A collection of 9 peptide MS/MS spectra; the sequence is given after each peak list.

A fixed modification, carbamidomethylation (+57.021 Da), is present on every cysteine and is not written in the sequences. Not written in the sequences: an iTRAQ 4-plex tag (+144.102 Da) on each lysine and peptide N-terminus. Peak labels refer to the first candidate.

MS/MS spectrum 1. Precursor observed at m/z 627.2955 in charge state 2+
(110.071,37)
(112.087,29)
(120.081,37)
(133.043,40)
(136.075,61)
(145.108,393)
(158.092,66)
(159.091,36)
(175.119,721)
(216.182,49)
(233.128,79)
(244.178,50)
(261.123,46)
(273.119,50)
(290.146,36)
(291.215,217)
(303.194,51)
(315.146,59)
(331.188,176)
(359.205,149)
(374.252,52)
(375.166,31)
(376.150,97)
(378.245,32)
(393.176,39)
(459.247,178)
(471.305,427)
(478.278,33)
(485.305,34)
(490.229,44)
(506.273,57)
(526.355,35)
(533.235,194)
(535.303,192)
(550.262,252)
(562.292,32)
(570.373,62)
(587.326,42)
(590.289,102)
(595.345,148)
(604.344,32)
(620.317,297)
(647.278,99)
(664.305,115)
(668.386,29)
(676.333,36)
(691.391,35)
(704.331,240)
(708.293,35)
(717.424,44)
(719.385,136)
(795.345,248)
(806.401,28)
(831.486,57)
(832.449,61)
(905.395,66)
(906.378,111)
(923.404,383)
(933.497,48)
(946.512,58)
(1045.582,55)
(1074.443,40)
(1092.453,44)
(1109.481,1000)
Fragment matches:
m/z 175.12: y1
m/z 290.15: y2
m/z 550.26: y4
m/z 664.31: y5
m/z 795.35: y6
m/z 923.40: y7
m/z 331.19: b1
m/z 459.25: b2
m/z 590.29: b3
m/z 704.33: b4
m/z 158.09: y1-NH3
m/z 273.12: y2-NH3
m/z 533.24: y4-NH3
m/z 647.28: y5-NH3
m/z 905.40: y7-H2O
m/z 906.38: y7-NH3
m/z 303.19: a1
m/z 562.29: a3
m/z 676.33: a4
m/z 233.13: internal PY-CO
m/z 261.12: internal PY
m/z 375.17: internal NPY
m/z 376.15: internal PYD
m/z 112.09: immonium R-NH3
m/z 136.08: immonium Y
m/z 159.09: immonium W
m/z 145.11: intact tag
Best hit: WQMNPYDR [very strong]
Formula: C53[13C]3H80N15[15N]O15S; Mass error: -1.3 ppm; Taxon: Mus musculus

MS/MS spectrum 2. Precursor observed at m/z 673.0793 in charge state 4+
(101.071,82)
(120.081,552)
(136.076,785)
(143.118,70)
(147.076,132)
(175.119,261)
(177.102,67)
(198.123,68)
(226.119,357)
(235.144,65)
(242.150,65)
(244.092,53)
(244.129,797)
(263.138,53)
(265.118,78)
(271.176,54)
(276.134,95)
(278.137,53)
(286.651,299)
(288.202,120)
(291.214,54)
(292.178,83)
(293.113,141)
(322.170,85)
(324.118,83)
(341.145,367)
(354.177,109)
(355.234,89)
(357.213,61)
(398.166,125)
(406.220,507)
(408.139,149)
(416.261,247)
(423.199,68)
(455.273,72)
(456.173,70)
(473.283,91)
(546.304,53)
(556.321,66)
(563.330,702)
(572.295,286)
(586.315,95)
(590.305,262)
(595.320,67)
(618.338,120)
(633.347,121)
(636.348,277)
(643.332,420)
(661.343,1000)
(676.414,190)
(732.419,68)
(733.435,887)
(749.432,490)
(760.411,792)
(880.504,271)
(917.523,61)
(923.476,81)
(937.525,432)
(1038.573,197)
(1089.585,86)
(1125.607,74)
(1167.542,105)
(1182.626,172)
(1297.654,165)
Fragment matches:
m/z 175.12: y1
m/z 288.20: y2
m/z 416.26: y3
m/z 563.33: y4
m/z 676.41: y5
m/z 733.44: y6
m/z 880.50: y7
m/z 937.53: y8
m/z 1038.57: y9
m/z 1125.61: y10
m/z 1182.63: y11
m/z 1297.65: y12
m/z 292.18: b1
m/z 406.22: b2
m/z 590.31: b4
m/z 661.34: b5
m/z 760.41: b6
m/z 923.48: b7
m/z 1167.54: b9
m/z 271.18: y2-NH3
m/z 546.30: y4-NH3
m/z 572.30: b4-H2O
m/z 643.33: b5-H2O
m/z 633.35: a5
m/z 732.42: a6
m/z 198.12: internal PQ-CO
m/z 226.12: internal PQ
m/z 235.14: internal VY-CO
m/z 242.15: internal QI
m/z 244.09: internal QD
m/z 263.14: internal VY
m/z 265.12: internal YE-CO
m/z 276.13: internal FQ
m/z 293.11: internal YE
m/z 341.15: internal DPQ
m/z 398.17: internal PQDG
m/z 408.14: internal YED
m/z 456.17: internal DPQD
m/z 101.07: immonium Q
m/z 120.08: immonium F
m/z 136.08: immonium Y
Best hit: FNPSAVYEDPQDGSTGFGLFQIR [very strong]
Formula: C119[13C]3H177N30[15N]O38; Mass error: -2.3 ppm; Taxon: Mus musculus

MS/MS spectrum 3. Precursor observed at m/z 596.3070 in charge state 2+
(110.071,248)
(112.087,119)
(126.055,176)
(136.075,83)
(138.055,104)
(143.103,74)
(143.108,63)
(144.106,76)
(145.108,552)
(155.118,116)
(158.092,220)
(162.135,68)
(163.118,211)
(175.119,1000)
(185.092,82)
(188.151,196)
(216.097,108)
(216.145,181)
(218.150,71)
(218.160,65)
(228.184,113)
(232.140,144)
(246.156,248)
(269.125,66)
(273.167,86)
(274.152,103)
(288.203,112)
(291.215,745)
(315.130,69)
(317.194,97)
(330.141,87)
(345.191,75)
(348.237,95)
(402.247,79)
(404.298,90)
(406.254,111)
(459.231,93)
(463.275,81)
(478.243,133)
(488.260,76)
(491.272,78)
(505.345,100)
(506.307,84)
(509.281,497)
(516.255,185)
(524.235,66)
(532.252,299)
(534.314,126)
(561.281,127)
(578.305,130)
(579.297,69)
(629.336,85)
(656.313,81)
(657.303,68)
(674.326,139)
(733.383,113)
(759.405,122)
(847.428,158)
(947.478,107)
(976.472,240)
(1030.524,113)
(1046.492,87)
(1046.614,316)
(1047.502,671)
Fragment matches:
m/z 175.12: y1
m/z 733.38: y6
m/z 847.43: y7
m/z 976.47: y8
m/z 216.15: b1
m/z 345.19: b2
m/z 459.23: b3
m/z 674.33: b5
m/z 158.09: y1-NH3
m/z 629.34: y5-NH3
m/z 656.31: b5-H2O
m/z 657.30: b5-NH3
m/z 188.15: a1
m/z 317.19: a2
m/z 330.14: internal NSQ
m/z 112.09: immonium R-NH3
m/z 145.11: intact tag
Best hit: AENSQLTER [very strong]
Formula: C45[13C]3H82N15[15N]O19; Mass error: -1.6 ppm

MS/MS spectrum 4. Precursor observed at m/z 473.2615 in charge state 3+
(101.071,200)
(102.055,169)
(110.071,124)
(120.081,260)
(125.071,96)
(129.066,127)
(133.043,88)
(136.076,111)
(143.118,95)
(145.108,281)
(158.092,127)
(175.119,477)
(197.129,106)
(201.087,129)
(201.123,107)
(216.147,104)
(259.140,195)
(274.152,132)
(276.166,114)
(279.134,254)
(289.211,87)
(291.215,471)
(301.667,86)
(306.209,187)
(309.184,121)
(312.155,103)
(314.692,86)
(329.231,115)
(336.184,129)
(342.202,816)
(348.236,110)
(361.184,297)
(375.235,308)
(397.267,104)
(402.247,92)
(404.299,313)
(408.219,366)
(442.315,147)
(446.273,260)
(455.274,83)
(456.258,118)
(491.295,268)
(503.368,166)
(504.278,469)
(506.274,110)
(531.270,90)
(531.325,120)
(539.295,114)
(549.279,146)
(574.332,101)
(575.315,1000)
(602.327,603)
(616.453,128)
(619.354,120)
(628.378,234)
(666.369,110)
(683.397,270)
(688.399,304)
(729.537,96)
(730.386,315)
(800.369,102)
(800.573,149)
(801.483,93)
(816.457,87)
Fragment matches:
m/z 175.12: y1
m/z 276.17: y2
m/z 375.24: y3
m/z 504.28: y4
m/z 575.32: y5
m/z 688.40: y6
m/z 816.46: y7
m/z 274.15: b1
m/z 361.18: b2
m/z 602.33: b4
m/z 730.39: b5
m/z 158.09: y1-NH3
m/z 259.14: y2-NH3
m/z 456.26: b3-H2O
m/z 446.27: a3
m/z 574.33: a4
m/z 101.07: immonium Q
m/z 102.06: immonium E
m/z 145.11: intact tag
Best hit: ESLQQLAEVTR [very strong]
Formula: C57[13C]3H104N17[15N]O21; Mass error: -4.8 ppm; Taxon: Mus musculus

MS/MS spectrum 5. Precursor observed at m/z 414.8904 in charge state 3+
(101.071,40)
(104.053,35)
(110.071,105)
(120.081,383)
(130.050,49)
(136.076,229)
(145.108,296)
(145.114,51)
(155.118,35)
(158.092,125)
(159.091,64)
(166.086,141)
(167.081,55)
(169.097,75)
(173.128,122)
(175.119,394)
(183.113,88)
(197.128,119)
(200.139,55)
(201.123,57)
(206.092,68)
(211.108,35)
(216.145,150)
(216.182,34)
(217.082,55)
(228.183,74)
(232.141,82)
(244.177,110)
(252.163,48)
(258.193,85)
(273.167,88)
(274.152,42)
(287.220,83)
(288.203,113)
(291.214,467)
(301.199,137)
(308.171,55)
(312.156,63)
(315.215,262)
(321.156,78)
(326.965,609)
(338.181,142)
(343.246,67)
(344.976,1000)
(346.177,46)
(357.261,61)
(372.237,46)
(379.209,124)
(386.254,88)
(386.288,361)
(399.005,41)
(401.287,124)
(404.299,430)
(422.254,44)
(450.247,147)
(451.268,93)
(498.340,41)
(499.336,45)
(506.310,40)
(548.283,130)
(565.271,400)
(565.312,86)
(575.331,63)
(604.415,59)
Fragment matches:
m/z 175.12: y1
m/z 338.18: y2
m/z 451.27: y3
m/z 565.31: y4
m/z 232.14: b1
m/z 379.21: b2
m/z 450.25: b3
m/z 565.27: b4
m/z 158.09: y1-NH3
m/z 321.16: y2-NH3
m/z 548.28: y4-NH3
m/z 422.25: a3
m/z 120.08: immonium F
m/z 136.08: immonium Y
m/z 145.11: intact tag
Best hit: SFADINLYR [very strong]
Formula: C54[13C]3H87N14[15N]O16; Mass error: -2.6 ppm; Taxon: Mus musculus

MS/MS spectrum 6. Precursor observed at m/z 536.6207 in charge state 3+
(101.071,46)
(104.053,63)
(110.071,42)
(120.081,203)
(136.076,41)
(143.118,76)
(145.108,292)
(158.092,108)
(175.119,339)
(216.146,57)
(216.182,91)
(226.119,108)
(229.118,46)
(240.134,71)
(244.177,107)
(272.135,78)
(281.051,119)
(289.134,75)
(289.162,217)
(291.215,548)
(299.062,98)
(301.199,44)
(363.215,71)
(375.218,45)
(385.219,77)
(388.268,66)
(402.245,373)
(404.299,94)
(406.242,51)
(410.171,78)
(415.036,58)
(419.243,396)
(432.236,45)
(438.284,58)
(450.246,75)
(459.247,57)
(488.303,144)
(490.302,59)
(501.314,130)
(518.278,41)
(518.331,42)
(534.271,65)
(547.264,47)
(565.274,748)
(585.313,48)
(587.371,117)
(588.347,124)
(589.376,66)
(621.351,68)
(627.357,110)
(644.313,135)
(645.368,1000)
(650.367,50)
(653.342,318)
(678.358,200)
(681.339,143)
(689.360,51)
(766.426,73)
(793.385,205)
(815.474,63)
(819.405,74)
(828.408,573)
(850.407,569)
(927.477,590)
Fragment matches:
m/z 175.12: y1
m/z 289.16: y3
m/z 402.25: y4
m/z 501.31: y5
m/z 588.35: y6
m/z 645.37: y7
m/z 815.47: y9
m/z 216.15: b1
m/z 363.22: b2
m/z 450.25: b3
m/z 565.27: b4
m/z 678.36: b5
m/z 793.39: b6
m/z 850.41: b7
m/z 158.09: y1-NH3
m/z 272.14: y3-NH3
m/z 385.22: y4-NH3
m/z 627.36: y7-H2O
m/z 432.24: b3-H2O
m/z 547.26: b4-H2O
m/z 650.37: a5
m/z 229.12: internal DL
m/z 120.08: immonium F
m/z 145.11: intact tag
Best hit: AFSDLDGIGSVLGGR [very strong]
Formula: C67[13C]3H114N19[15N]O23; Mass error: -2.1 ppm; Taxon: Mus musculus

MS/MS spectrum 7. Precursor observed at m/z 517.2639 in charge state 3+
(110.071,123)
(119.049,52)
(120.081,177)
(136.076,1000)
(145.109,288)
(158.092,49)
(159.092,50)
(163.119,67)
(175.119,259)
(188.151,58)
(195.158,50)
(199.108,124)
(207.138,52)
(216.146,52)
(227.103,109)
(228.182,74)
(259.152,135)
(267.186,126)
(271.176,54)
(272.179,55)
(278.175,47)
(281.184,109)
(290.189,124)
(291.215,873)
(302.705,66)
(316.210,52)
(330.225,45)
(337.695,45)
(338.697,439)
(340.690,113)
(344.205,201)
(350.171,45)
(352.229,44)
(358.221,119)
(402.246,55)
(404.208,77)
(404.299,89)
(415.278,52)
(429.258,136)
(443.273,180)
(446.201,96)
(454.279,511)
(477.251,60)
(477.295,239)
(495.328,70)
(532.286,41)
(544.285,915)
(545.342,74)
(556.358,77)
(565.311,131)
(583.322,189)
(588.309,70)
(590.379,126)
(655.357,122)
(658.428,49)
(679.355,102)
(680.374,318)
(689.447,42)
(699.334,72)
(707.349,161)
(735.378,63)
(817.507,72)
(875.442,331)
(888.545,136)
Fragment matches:
m/z 291.22: y1
m/z 454.28: y2
m/z 583.32: y3
m/z 680.37: y4
m/z 340.69: y4++
m/z 259.15: b1
m/z 358.22: b2
m/z 429.26: b3
m/z 544.29: b4
m/z 707.35: b5
m/z 565.31: y3-H2O
m/z 330.23: a2
m/z 679.36: a5
m/z 199.11: internal PE-CO
m/z 227.10: internal PE
m/z 136.08: immonium Y
m/z 145.11: intact tag
Best hit: NVADYYPEYK [very strong]
Formula: C67[13C]6H104N14[15N]2O21; Mass error: -0.3 ppm; Taxon: Mus musculus

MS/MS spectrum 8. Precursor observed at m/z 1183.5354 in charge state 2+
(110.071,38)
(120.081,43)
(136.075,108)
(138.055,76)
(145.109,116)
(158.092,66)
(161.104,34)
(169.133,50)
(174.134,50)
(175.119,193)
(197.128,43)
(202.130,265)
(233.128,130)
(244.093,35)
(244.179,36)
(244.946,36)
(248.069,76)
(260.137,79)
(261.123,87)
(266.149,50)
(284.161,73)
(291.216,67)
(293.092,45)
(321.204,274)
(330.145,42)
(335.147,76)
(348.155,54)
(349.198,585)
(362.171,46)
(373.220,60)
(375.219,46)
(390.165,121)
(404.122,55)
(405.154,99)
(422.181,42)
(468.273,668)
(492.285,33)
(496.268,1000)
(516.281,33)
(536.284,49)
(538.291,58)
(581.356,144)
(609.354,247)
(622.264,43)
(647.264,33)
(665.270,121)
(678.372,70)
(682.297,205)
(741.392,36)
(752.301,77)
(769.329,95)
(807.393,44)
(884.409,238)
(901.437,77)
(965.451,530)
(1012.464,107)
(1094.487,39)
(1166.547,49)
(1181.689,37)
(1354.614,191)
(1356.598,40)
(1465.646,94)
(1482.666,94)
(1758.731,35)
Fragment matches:
m/z 175.12: y1
m/z 335.15: y2
m/z 422.18: y3
m/z 682.30: y5
m/z 769.33: y6
m/z 965.45: y8
m/z 1094.49: y9
m/z 1354.61: y11
m/z 1482.67: y12
m/z 202.13: b1
m/z 349.20: b2
m/z 496.27: b3
m/z 609.35: b4
m/z 884.41: b6
m/z 1012.46: b7
m/z 158.09: y1-NH3
m/z 405.15: y3-NH3
m/z 665.27: y5-NH3
m/z 752.30: y6-NH3
m/z 1465.65: y12-NH3
m/z 174.13: a1
m/z 321.20: a2
m/z 468.27: a3
m/z 581.36: a4
m/z 169.13: internal PV-CO
m/z 197.13: internal PV
m/z 233.13: internal PY-CO
m/z 244.09: internal DQ
m/z 248.07: internal SC
m/z 261.12: internal PY
m/z 266.15: internal PVS-H2O
m/z 284.16: internal PVS
m/z 330.15: internal SPY-H2O
m/z 348.16: internal SPY
m/z 390.17: internal PYE
m/z 404.12: internal CDQ
m/z 120.08: immonium F
m/z 136.08: immonium Y
m/z 145.11: intact tag
Best hit: GFFICDQPYEPVSPYSCR [very strong]
Formula: C104[13C]3H152N25[15N]O31S2; Mass error: -2.8 ppm; Taxon: Mus musculus

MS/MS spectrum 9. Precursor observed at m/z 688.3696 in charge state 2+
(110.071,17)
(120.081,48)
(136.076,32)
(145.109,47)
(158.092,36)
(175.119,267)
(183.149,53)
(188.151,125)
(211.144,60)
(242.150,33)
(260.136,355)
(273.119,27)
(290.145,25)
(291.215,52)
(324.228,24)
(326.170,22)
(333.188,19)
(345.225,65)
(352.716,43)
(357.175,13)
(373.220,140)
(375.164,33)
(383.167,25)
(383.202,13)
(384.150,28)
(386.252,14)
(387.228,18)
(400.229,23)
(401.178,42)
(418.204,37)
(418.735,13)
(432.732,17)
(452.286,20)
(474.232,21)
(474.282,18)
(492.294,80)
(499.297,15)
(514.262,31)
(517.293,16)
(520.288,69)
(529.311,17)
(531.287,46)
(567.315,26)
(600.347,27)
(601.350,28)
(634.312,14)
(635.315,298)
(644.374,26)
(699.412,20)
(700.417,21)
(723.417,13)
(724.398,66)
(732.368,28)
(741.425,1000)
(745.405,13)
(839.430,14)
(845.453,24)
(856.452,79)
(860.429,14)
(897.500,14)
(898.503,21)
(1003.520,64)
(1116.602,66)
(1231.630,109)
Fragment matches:
m/z 175.12: y1
m/z 290.15: y2
m/z 418.20: y3
m/z 531.29: y4
m/z 644.37: y5
m/z 741.43: y6
m/z 856.45: y7
m/z 1003.52: y8
m/z 1116.60: y9
m/z 260.14: b1
m/z 373.22: b2
m/z 520.29: b3
m/z 635.32: b4
m/z 732.37: b5
m/z 845.45: b6
m/z 158.09: y1-NH3
m/z 273.12: y2-NH3
m/z 401.18: y3-NH3
m/z 514.26: y4-NH3
m/z 723.42: y6-H2O
m/z 724.40: y6-NH3
m/z 839.43: y7-NH3
m/z 345.23: a2
m/z 492.29: a3
m/z 183.15: internal PI-CO
m/z 211.14: internal PI
m/z 242.15: internal IQ
m/z 324.23: internal PII
m/z 326.17: internal DPI
m/z 357.18: internal IQD
m/z 452.29: internal PIIQ
m/z 567.32: internal PIIQD
m/z 120.08: immonium F
m/z 145.11: intact tag
Best hit: DLFDPIIQDR [very strong]
Formula: C59[13C]3H98N15[15N]O19; Mass error: -1.4 ppm; Taxon: Mus musculus

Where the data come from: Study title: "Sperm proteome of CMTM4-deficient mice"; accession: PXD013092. Sample from Mus musculus. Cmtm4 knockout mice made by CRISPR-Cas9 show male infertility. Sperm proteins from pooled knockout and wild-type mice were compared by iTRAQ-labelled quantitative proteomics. Sample details: material: sperm; itraq mix: Cmtm4 knockout and wild type. Peptides were produced with trypsin as the protease. Note that the instrument was Q Exactive.